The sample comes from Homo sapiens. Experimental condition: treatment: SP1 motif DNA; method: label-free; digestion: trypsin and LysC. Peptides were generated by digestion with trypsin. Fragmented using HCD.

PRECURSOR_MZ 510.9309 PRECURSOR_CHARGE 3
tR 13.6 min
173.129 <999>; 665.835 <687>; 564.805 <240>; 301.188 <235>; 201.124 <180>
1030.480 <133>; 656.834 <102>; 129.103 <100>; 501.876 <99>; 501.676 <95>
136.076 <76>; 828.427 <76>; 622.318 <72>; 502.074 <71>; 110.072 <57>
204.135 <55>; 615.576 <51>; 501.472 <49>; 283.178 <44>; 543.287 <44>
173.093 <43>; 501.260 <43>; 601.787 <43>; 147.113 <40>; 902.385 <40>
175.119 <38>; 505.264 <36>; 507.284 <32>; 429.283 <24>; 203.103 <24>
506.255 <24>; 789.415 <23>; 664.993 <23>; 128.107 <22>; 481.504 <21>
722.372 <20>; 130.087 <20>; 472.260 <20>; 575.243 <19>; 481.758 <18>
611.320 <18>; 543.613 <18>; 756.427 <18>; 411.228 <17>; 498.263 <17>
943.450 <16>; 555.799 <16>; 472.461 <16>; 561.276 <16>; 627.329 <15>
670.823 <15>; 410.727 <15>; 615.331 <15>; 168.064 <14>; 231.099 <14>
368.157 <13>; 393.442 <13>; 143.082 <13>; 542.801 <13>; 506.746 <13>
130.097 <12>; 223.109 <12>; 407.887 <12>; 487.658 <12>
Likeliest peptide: SLSDSREPTEKPGK (0.99)
Formula: C63H107N19O25
Precursor mass error: +1.5 ppm
Explained intensity: 66%
Bonds covered: 9 of 13
Measured neutral mass: 1529.771 Da
Residues the ladder does not order: S5-E7, P8-E10
Explained peaks:
ion	m/z
y1-H2O	129.103
y1-NH3	130.087
y1	147.113
a2	173.129
b2	201.124
internal TE-CO	203.103
y2	204.135
internal TE	231.099
y3-H2O	283.178
y3	301.188
y4	429.283
y10-H2O++	555.799
y10++	564.805
y11++	622.318
y12-H2O++	656.834
y12++	665.835
y13++	722.372
y7	756.427